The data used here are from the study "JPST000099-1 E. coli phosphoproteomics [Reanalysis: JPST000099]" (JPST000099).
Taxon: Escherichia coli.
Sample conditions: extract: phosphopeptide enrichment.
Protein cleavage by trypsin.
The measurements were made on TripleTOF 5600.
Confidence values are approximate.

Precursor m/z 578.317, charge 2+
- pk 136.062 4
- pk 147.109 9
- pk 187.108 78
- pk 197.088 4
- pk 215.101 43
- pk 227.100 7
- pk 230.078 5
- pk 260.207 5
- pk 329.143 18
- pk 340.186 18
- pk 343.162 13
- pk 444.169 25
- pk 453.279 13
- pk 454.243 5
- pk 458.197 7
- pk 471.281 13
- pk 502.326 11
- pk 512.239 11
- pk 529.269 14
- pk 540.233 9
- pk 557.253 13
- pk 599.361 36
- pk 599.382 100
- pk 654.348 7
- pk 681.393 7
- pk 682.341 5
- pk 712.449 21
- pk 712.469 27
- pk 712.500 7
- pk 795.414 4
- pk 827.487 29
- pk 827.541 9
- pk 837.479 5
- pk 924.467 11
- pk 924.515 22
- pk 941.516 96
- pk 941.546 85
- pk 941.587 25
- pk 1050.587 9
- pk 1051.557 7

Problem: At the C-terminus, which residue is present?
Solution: Residue: lysine (K).

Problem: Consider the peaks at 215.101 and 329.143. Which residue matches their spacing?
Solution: The spacing of 114.042 matches asparagine (N), whose residue mass is 114.043.

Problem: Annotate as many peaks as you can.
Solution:
mz,ion
147.11,y1 +K
502.33,y4 +ELL
599.38,y5 +P
712.47,y6 +L
827.49,y7 +D
941.52,y8 +N
215.10,b2 +DV
329.14,b3 +N
444.17,b4 +D
557.25,b5 +L
924.52,y8-NH3
197.09,b2-H2O
540.23,b5-NH3
187.11,a2
227.10,internal PE
340.19,internal LPE

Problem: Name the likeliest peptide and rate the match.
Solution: DVNDLPELLK (prob. 99%)